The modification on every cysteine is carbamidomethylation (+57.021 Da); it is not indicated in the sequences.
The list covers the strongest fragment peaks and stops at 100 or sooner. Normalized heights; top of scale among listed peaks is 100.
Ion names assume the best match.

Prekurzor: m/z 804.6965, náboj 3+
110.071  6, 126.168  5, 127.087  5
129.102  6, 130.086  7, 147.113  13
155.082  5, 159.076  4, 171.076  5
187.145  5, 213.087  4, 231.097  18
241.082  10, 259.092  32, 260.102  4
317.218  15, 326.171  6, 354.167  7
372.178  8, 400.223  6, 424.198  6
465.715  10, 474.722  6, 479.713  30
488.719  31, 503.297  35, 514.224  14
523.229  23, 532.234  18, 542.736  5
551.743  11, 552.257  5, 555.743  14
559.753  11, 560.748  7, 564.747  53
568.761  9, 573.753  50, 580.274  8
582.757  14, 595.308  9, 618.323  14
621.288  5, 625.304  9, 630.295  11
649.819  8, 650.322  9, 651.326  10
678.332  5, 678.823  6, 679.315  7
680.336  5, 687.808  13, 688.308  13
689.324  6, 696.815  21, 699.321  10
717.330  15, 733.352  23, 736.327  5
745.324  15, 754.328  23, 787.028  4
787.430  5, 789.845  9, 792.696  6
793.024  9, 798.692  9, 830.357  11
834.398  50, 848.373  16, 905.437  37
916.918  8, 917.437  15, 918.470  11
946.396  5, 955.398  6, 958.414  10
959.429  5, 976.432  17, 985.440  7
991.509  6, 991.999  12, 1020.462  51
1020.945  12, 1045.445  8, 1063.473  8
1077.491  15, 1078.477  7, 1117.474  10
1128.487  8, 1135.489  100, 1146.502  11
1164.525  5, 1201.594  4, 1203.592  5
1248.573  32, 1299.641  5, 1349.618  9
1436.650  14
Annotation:
* 147.11 = y1 +K
* 317.22 = y3 +GI
* 503.30 = y4 +W
* 618.32 = y5 +D
* 733.35 = y6 +D
* 834.40 = y7 +T
* 905.44 = y8 +A
* 1020.46 = y9 +D
* 1135.49 = y10 +D
* 1248.57 = y11 +L
* 1349.62 = y12 +T
* 1436.65 = y13 +S
* 916.92 = y16²⁺ +HMQ
* 985.44 = y17²⁺ +H
* 1077.49 = y19²⁺ +IA
* 259.09 = b2 +EE
* 372.18 = b3 +I
* 580.27 = b5 +AH
* 717.33 = b6 +H
* 848.37 = b7 +M
* 976.43 = b8 +Q
* 488.72 = b8²⁺
* 1063.47 = b9 +S
* 532.23 = b9²⁺
* 582.76 = b10²⁺ +T
* 696.82 = b12²⁺ +LD
* 754.33 = b13²⁺ +D
* 789.85 = b14²⁺ +A
* 955.40 = b17²⁺ +TDD
* 129.10 = y1-H2O
* 130.09 = y1-NH3
* 1117.47 = y10-H2O
* 241.08 = b2-H2O
* 354.17 = b3-H2O
* 699.32 = b6-H2O
* 830.36 = b7-H2O
* 958.41 = b8-H2O
* 479.71 = b8-H2O²⁺
* 1045.45 = b9-H2O
* 523.23 = b9-H2O²⁺
* 1146.50 = b10-H2O
* 573.75 = b10-H2O²⁺
* 630.30 = b11-H2O²⁺
* 687.81 = b12-H2O²⁺
* 688.31 = b12-NH3²⁺
* 745.32 = b13-H2O²⁺
* 946.40 = b17-H2O²⁺
* 231.10 = a2
* 798.69 = p-H2O³⁺
* 110.07 = imm. H
Ranked matches:
1. EEIAHHMQSTLDDATDDWGIK, 0.99
Modified residues: none; Formula: C102H154N28O38S; Backbone bonds with an ion: 18 of 20; Protein: RCG45489, isoform CRA_a (Stom, F7EZ18); Protein positions: 168-188; Neutral mass: 2411.068 Da; Residues the ladder does not order: G19-I20

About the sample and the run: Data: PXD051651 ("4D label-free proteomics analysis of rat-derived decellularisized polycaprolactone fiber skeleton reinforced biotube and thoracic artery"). Material from Rattus norvegicus was analysed. The sample: material: decellularized polycaprolactone fiber reinforced biotube. The proteins had been digested by trypsin. Precursors were fragmented using HCD; instrument: Orbitrap Fusion.